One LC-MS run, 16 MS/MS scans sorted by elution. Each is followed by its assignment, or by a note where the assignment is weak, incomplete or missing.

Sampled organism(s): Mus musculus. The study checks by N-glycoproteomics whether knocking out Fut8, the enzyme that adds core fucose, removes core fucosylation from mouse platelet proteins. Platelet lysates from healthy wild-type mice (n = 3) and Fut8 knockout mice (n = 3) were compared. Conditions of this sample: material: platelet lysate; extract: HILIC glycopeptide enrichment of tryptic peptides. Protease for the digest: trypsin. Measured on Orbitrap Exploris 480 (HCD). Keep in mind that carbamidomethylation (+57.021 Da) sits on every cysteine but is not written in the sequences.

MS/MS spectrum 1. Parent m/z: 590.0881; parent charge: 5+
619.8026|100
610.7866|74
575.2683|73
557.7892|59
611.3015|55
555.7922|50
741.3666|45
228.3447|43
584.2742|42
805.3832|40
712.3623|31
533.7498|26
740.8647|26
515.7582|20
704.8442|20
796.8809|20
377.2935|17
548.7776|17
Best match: LQRHEEGSETAVEGGQQASGEHQTRPK [90%]
Share of listed intensity explained: 77%
Order taken from the database: L1-E9, G15-Q17, A18-K27
Peak annotations: 533.7498 -> b(9)++; 555.7922 -> y(10)++; 575.2683 -> b(10)-H2O++; 584.2742 -> b(10)++; 610.7866 -> b(11)-H2O++; 611.3015 -> y(11)-NH3++; 619.8026 -> b(11)++; 712.3623 -> y(13)++; 740.8647 -> y(14)++; 741.3666 -> y(14)++ M+1; 796.8809 -> y(15)-NH3++; 805.3832 -> y(15)++

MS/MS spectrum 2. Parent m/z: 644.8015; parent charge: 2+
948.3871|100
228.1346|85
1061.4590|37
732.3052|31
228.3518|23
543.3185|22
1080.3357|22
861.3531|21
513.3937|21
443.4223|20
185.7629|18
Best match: INISEGNCPER [90%]
Share of listed intensity explained: 68%
Order taken from the database: I1-N2, G6-R11
Peak annotations: 228.1346 -> b(2); 732.3052 -> y(6); 861.3531 -> y(7); 948.3871 -> y(8); 1061.4590 -> y(9)

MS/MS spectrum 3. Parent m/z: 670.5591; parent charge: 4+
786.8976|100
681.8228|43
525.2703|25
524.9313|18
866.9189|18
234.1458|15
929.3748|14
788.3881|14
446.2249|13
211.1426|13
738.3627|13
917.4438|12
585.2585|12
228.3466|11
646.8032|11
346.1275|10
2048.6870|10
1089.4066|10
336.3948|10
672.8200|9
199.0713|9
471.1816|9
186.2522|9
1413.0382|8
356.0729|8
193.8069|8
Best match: QTSDGLSEECPLAGESGGKDSKPDSK [60%]; alternatively something else [40%]
Peak annotations: 211.1426 -> int(PL); 234.1458 -> y(2); 346.1275 -> int(SEE); 446.2249 -> y(4); 471.1816 -> b(5)-H2O; 524.9313 -> y(16)+++; 525.2703 -> y(16)+++ M+1; 585.2585 -> b(6)-NH3; 672.8200 -> y(14)-H2O++; 681.8228 -> y(14)++; 738.3627 -> y(15)++; 786.8976 -> y(16)++; 866.9189 -> y(17)++; 929.3748 -> b(9)-H2O; 1089.4066 -> b(10)-H2O

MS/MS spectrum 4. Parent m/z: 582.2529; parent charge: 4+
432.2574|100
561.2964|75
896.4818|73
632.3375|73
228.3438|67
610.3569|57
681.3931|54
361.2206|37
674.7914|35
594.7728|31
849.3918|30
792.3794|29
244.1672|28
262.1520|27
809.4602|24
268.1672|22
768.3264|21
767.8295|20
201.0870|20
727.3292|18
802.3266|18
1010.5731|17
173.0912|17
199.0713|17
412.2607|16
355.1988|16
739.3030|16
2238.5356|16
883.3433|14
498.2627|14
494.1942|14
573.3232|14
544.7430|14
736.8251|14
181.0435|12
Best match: PKHEFSVDM(ox)TCEGCAEAVSR [90%]
Share of listed intensity explained: 51%
Order taken from the database: P1-T10, S19-R20
Peak annotations: 173.0912 -> int(AE-CO); 201.0870 -> int(AE); 262.1520 -> y(2); 361.2206 -> y(3); 432.2574 -> y(4); 561.2964 -> y(5); 594.7728 -> b(10)++; 632.3375 -> y(6); 674.7914 -> b(11)++; 739.3030 -> b(12)++; 767.8295 -> b(13)++; 768.3264 -> b(13)++ M+1; 792.3794 -> y(7); 849.3918 -> y(8); 883.3433 -> b(15)++
Likely co-fragmented peptide: GPLSQAPTPAPK, charge 2, m/z 582.32; its peaks: 244.1672 -> y(2); 268.1672 -> b(3); 355.1988 -> b(4); 610.3569 -> y(6); 681.3931 -> y(7); 896.4818 -> y(9)

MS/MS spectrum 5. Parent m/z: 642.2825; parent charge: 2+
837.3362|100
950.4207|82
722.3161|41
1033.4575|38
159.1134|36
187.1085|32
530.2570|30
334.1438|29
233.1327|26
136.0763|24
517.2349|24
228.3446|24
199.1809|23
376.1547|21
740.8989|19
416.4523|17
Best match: SVM(ox)IDEDMTAR [90%]
Share of listed intensity explained: 67%
Order taken from the database: S1-V2, E6-R11
Peak annotations: 159.1134 -> a(2); 187.1085 -> b(2); 334.1438 -> b(3); 376.1547 -> int(M(ox)ID); 722.3161 -> y(6); 837.3362 -> y(7); 950.4207 -> y(8); 1033.4575 -> y(9)-CH4SO

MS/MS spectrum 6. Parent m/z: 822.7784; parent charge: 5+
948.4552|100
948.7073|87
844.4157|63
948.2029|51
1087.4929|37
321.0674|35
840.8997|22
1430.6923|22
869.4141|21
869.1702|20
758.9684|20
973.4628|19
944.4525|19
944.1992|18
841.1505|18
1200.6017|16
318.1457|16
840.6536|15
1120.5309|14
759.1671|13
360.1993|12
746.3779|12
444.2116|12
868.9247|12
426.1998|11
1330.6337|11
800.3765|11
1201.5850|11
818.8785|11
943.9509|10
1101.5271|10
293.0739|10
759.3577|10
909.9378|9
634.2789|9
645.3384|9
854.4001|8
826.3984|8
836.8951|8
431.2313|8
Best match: CCPGYIGPNCQLKVEEQQQLAHSNQAESHTAVDQGR [60%]; alternatively something else [40%]
Peak annotations: 293.0739 -> a(2); 321.0674 -> b(2); 360.1993 -> y(3); 645.3384 -> y(6); 746.3779 -> y(7); 818.8785 -> y(15)++; 854.4001 -> y(16)++; 1101.5271 -> y(29)+++; 1120.5309 -> y(30)+++
Likely co-fragmented peptide: NVTELNEPLSNEER, charge 2, m/z 822.40; its peaks: 444.2116 -> b(4); 634.2789 -> y(5); 800.3765 -> b(7); 844.4157 -> y(7); 973.4628 -> y(8)

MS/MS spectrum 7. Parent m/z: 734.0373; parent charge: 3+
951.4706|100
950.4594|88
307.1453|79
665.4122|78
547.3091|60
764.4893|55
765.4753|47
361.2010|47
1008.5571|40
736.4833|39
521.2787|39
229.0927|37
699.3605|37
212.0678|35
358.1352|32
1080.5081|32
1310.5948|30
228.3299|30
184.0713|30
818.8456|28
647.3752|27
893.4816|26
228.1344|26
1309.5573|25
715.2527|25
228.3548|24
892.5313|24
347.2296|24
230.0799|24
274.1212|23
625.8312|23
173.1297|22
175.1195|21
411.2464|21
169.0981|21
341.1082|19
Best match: APLRVQVQDNEGCSVEATVK [90%]
Share of listed intensity explained: 41%
Order taken from the database: A1-P2, L3-Q6, D9-E11, G12-V15, E16-A17, T18-K20
Peak annotations: 169.0981 -> b(2); 347.2296 -> y(3); 358.1352 -> int(QDN); 547.3091 -> y(5); 625.8312 -> b(11)++; 665.4122 -> b(6); 736.4833 -> a(7); 764.4893 -> b(7); 892.5313 -> b(8); 950.4594 -> y(9); 951.4706 -> y(17)-NH3++

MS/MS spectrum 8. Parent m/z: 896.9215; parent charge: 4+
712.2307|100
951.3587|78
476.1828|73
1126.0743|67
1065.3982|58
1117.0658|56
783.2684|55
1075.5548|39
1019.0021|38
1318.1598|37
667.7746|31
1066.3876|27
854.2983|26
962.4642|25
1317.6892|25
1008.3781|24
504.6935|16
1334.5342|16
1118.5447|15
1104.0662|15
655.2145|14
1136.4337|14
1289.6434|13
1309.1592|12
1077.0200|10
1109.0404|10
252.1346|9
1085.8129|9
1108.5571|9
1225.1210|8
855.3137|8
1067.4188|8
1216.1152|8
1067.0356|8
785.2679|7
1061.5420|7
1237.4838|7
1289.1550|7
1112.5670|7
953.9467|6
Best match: KLQLGTSQEGQGQTGSHGELLTPTAGGPAAGCCCR [90%]
Share of listed intensity explained: 79%
Order taken from the database: K1-E19, C32-R35
Peak annotations: 476.1828 -> y(8)++; 504.6935 -> y(9)++; 655.2145 -> y(4); 667.7746 -> y(13)++; 712.2307 -> y(5); 783.2684 -> y(6); 854.2983 -> y(7); 951.3587 -> y(8); 953.9467 -> b(19)-NH3++; 962.4642 -> b(19)++; 1008.3781 -> y(9); 1019.0021 -> b(20)++; 1065.3982 -> y(10); 1067.0356 -> b(21)-NH3++; 1075.5548 -> b(21)++; 1117.0658 -> b(22)-H2O++; 1126.0743 -> b(22)++; 1136.4337 -> y(11); 1216.1152 -> b(24)-H2O++; 1225.1210 -> b(24)++; 1237.4838 -> y(12); 1289.1550 -> b(26)++; 1309.1592 -> b(27)-NH3++; 1334.5342 -> y(13)

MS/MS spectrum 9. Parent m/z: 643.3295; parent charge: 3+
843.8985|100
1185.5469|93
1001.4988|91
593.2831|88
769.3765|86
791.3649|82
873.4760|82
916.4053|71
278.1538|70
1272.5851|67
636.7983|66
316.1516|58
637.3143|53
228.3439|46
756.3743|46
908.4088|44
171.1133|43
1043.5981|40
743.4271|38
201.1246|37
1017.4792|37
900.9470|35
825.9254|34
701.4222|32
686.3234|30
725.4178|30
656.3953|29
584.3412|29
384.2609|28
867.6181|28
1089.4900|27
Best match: KLSLDVSPATCHNNIMK [99%]
Share of listed intensity explained: 68%
Order taken from the database: K1-L2, S3-D5, P8-A9, H12-N14, M16-K17
Peak annotations: 201.1246 -> int(LS); 278.1538 -> y(2); 316.1516 -> int(SLD); 593.2831 -> y(10)++; 636.7983 -> y(11)++; 637.3143 -> p-H2O+++; 656.3953 -> b(6); 686.3234 -> y(12)++; 725.4178 -> b(7)-H2O; 743.4271 -> b(7); 756.3743 -> y(6); 769.3765 -> b(14)++; 791.3649 -> y(14)-H2O++; 825.9254 -> b(15)++; 843.8985 -> y(15)++; 916.4053 -> y(7); 1017.4792 -> y(8); 1185.5469 -> y(10); 1272.5851 -> y(11)

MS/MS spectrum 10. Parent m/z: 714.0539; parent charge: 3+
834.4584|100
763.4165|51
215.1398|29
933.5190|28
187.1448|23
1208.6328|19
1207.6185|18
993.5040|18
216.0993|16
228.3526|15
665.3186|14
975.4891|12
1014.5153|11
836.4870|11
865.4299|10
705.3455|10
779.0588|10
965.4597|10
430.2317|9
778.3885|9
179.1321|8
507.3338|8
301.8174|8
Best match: ITSQIKYTGSQVASTSEVLK [90%]
Share of listed intensity explained: 58%
Order taken from the database: I1-T2, S3-Q4, I5-Y7, T8-Q11, V12-A13, S14-K20
Peak annotations: 187.1448 -> a(2); 215.1398 -> b(2); 430.2317 -> b(4); 763.4165 -> y(7); 834.4584 -> b(7); 933.5190 -> y(9); 1207.6185 -> b(11)

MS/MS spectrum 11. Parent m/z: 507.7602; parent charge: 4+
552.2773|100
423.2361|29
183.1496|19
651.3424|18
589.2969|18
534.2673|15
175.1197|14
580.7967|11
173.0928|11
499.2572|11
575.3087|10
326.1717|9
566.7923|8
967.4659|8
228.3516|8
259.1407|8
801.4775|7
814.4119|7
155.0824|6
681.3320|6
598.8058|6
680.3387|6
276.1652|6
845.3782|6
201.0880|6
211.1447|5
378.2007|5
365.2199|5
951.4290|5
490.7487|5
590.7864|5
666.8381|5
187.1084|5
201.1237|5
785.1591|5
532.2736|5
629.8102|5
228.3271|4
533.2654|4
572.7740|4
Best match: EAPIDKKGNFNYVEFTR [90%]
Share of listed intensity explained: 61%
Order taken from the database: E1-A2, P3-N11
Peak annotations: 173.0928 -> a(2); 175.1197 -> y(1); 183.1496 -> int(PI-CO); 201.0880 -> b(2); 211.1447 -> int(PI); 259.1407 -> y(2)-NH3; 276.1652 -> y(2); 326.1717 -> y(5)++; 423.2361 -> y(3); 534.2673 -> y(4)-H2O; 552.2773 -> y(4); 598.8058 -> b(11)-H2O++; 651.3424 -> y(5); 680.3387 -> b(12)-H2O++; 814.4119 -> y(6)

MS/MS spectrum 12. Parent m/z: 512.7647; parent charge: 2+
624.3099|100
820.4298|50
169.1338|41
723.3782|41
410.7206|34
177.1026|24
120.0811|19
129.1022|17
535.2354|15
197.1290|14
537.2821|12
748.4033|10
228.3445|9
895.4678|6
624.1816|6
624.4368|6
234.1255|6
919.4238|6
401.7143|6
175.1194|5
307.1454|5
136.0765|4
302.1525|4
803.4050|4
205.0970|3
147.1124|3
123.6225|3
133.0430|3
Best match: GFPVSFQSR [99%]
Share of listed intensity explained: 79%
Order taken from the database: G1-F2, F6-S8
Peak annotations: 120.0811 -> immonium F; 169.1338 -> int(PV-CO); 175.1194 -> y(1); 177.1026 -> a(2); 197.1290 -> int(PV); 205.0970 -> b(2); 302.1525 -> b(3); 401.7143 -> y(7)-H2O++; 410.7206 -> y(7)++; 537.2821 -> y(4); 624.3099 -> y(5); 723.3782 -> y(6); 803.4050 -> y(7)-NH3; 820.4298 -> y(7)

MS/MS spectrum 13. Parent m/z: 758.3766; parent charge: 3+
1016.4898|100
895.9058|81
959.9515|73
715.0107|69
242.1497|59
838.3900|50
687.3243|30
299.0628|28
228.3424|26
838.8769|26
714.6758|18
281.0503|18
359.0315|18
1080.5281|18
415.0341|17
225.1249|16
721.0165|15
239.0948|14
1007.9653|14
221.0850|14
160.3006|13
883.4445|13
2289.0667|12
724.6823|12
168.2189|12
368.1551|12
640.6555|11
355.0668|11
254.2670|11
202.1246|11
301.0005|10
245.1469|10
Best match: IQLKDWNGRTSTADYAMFR [90%]
Share of listed intensity explained: 52%
Order taken from the database: W6-D14, Y15-R19
Peak annotations: 225.1249 -> b(2)-NH3; 242.1497 -> b(2); 687.3243 -> y(5); 838.3900 -> y(14)++; 895.9058 -> y(15)++; 959.9515 -> y(16)++; 1007.9653 -> y(17)-NH3++; 1016.4898 -> y(17)++; 1080.5281 -> y(18)++

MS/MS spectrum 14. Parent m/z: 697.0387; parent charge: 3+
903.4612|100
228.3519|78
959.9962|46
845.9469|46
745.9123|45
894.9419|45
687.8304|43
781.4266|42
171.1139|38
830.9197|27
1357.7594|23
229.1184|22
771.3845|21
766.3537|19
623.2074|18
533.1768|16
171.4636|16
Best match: GLIDEANQDFTNRINKLK [90%]
Share of listed intensity explained: 60%
Order taken from the database: G1-L2, N7-K18
Peak annotations: 171.1139 -> b(2); 229.1184 -> int(ID); 745.9123 -> y(12)++; 781.4266 -> y(13)++; 845.9469 -> y(14)++; 894.9419 -> y(15)-NH3++; 903.4612 -> y(15)++; 959.9962 -> y(16)++

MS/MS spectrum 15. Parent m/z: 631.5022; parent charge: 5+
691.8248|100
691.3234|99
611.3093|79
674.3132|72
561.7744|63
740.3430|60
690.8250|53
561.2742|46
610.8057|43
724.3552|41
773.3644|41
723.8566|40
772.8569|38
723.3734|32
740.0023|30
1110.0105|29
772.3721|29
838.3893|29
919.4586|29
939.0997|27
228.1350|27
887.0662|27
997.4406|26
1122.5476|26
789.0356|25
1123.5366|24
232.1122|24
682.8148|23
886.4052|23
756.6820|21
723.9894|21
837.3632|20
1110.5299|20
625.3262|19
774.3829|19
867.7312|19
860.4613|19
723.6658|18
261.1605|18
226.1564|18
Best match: QVIGTGSFFPKGEDFYCVTCHETKFAK [60%]; alternatively something else [40%]
Peak annotations: 228.1350 -> b(2); 561.2742 -> y(9)++; 561.7744 -> y(9)++ M+1; 610.8057 -> y(10)++; 625.3262 -> b(7)-H2O; 674.3132 -> int(PKGEDF); 690.8250 -> y(11)++; 723.8566 -> b(14)-NH3++; 724.3552 -> b(14)-NH3++ M+1; 860.4613 -> y(7); 919.4586 -> b(9)-H2O

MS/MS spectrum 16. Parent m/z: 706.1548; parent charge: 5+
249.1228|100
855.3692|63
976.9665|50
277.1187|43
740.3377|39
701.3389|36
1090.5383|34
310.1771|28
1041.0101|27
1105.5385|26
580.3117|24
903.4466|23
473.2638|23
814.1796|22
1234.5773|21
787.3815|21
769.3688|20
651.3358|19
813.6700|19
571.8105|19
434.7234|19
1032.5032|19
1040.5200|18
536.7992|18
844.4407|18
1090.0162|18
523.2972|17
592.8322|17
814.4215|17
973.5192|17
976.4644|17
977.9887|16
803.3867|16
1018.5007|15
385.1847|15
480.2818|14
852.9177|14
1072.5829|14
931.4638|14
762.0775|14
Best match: FEPFSNKGQTLVVQFTVKHEQNIDCGGGYVK [90%]
Share of listed intensity explained: 35%
Order taken from the database: F1-E2, P3-V12, F15-I23, G27-K31
Peak annotations: 249.1228 -> a(2); 277.1187 -> b(2); 523.2972 -> y(5); 580.3117 -> y(6); 740.3377 -> y(7); 855.3692 -> y(8); 976.4644 -> y(17)++; 1040.5200 -> y(18)++; 1090.0162 -> y(19)++